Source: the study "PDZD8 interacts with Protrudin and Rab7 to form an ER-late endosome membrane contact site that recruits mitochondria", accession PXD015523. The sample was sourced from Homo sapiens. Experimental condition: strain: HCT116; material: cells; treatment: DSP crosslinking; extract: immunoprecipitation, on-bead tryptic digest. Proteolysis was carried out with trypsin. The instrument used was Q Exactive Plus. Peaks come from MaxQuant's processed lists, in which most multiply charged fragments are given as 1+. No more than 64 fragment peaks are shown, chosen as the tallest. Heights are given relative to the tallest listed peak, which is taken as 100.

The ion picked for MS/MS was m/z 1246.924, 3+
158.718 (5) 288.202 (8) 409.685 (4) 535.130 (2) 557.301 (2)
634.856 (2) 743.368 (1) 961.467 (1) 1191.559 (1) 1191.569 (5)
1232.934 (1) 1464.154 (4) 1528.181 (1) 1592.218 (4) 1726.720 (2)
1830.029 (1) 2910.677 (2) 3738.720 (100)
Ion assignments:
- 288.20: y2
- 557.30: y5
- 743.37: y7
- 1191.57: y11
Shortlist:
#1 TLEVEIEPGVRDGMEYPFIGEGEPHVDGEPGDLR - 60%
Observed mass: 3737.750 Da